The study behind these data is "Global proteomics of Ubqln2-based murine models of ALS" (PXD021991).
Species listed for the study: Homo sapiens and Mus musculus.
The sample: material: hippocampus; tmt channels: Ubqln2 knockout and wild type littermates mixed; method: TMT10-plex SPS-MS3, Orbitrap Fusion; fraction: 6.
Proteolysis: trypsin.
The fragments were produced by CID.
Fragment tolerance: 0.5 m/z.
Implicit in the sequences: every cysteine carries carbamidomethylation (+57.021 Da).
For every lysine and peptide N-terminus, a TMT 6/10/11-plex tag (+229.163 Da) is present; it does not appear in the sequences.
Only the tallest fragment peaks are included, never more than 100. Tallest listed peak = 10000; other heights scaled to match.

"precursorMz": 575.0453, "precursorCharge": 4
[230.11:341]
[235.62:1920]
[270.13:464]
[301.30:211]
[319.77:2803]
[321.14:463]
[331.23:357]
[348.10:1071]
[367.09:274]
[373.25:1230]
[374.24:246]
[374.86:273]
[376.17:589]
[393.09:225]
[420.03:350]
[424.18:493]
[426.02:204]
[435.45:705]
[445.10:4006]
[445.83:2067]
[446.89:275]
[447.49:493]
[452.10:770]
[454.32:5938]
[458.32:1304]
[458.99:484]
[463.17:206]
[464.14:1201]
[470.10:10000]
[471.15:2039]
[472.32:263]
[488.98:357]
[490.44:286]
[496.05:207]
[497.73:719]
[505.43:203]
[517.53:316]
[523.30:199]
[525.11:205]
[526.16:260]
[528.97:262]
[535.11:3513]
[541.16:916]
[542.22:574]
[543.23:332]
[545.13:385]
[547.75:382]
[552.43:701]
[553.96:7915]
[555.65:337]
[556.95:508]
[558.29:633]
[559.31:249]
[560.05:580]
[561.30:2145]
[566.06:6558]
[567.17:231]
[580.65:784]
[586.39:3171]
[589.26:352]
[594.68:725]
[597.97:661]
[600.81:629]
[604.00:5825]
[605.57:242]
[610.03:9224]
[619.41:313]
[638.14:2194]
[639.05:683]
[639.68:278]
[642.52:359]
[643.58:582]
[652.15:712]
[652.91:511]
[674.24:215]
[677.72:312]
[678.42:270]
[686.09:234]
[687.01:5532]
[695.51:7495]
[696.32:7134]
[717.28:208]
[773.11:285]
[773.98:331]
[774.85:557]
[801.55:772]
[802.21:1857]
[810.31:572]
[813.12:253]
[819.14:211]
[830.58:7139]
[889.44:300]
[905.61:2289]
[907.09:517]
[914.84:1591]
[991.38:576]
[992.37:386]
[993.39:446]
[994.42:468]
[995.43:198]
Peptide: GHAGGQRPEPSSPDGPAPPTR
Assignment confidence: confident, 99%
Also possible: -
Elemental formula: C94[13C]4H154N31[15N]O32
Calculated mass: 2296.1511 Da
Intensity explained: 59%
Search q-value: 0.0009
Precursor neutral mass: 2296.152 Da
Residues whose order the peaks leave open: G1-H2, A3-S11, P19-R21
Peak assignments:
  235.62 y4²⁺
  319.77 y6²⁺
  348.10 y7²⁺
  373.25 y3
  374.24 y3+i
  424.18 b2
  454.32 y9²⁺
  464.14 b12³⁺
  470.10 y4
  471.15 y4+i
  535.11 b14³⁺
  541.16 y5 or y11²⁺
  553.96 b15³⁺
  586.39 b16³⁺
  610.03 b17³⁺
  638.14 y6
  639.05 y6+i
  687.01 b12-H2O²⁺
  695.51 y7
  802.21 b14²⁺
  810.31 y8
  830.58 b15²⁺
  905.61 b17-H2O²⁺
  914.84 b17²⁺
  994.42 y10
  995.43 y10+i